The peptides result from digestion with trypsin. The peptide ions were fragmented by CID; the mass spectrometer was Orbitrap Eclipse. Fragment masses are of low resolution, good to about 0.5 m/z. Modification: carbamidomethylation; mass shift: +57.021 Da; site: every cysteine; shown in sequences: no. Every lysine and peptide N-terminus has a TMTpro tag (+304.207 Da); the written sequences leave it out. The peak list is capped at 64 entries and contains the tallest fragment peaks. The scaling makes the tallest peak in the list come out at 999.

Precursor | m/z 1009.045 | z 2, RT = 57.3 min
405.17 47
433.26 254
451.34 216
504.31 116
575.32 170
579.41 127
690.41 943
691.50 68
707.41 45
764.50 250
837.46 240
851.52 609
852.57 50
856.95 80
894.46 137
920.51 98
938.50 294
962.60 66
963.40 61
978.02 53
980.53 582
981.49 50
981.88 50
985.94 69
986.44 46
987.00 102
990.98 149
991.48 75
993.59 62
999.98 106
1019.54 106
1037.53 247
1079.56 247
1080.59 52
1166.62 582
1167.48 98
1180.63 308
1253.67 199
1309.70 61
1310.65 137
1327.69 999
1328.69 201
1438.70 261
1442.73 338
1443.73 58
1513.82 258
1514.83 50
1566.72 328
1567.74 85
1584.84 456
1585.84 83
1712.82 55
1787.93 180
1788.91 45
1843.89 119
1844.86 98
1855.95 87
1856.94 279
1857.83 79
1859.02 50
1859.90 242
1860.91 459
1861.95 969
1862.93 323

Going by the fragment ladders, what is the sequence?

With a charge of 2+, the precursor at m/z 1009.045 amounts to 2016.075 Da as a neutral molecule.

Start at 19.018 (water plus a proton) and follow the y series from the C-terminus:
y1 451.34: +432.32 = K(+304.21)
y2 579.41: +128.07 = Q
y3 707.41: +128.00 = Q
y4 764.50: +57.09 = G
y5 851.52: +87.02 = S
y6 980.53: +129.01 = E
y7 1079.56: +99.03 = V
y8 1180.63: +101.07 = T
y9 1327.69: +147.06 = F
y10 1442.73: +115.04 = D
y11 1513.82: +71.09 = A
y12 1584.84: +71.02 = A
Last y ion to whole peptide (MH+): 432.24 = Q with the terminal +304.21

Start at 1.007 (a proton) and follow the b series from the N-terminus:
b1 433.26: +432.25 = Q with the terminal +304.21
b2 504.31: +71.05 = A
b3 575.32: +71.01 = A
b4 690.41: +115.09 = D
b5 837.46: +147.05 = F
b6 938.50: +101.04 = T
b7 1037.53: +99.03 = V
b8 1166.62: +129.09 = E
b9 1253.67: +87.05 = S
b10 1310.65: +56.98 = G
b11 1438.70: +128.05 = Q
b12 1566.72: +128.02 = Q
Spacing between the final b ion and MH+ minus water: 432.35 = K(+304.21)

The spectrum matches QAADFTVESGQQK, whose calculated mass is 2016.077 Da.

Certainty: 99%
Assignments:
451.34 → y1
579.41 → y2
707.41 → y3
764.50 → y4
851.52 → y5
980.53 → y6
1079.56 → y7
1180.63 → y8
1327.69 → y9
1442.73 → y10
1513.82 → y11
1584.84 → y12
433.26 → b1
504.31 → b2
575.32 → b3
690.41 → b4
837.46 → b5
938.50 → b6
1037.53 → b7
1166.62 → b8
1253.67 → b9
1310.65 → b10
1438.70 → b11
1566.72 → b12
962.60 → y6-H2O
1309.70 → y9-H2O
920.51 → b6-H2O
1019.54 → b7-H2O
405.17 → a1
999.98 → prec-H2O(2+)
691.50 → b4 isotope
852.57 → y5 isotope
981.49 → y6 isotope
1080.59 → y7 isotope
1167.48 → b8 isotope
1328.69 → y9 isotope
1443.73 → y10 isotope
1514.83 → y11 isotope
1567.74 → b12 isotope
1585.84 → y12 isotope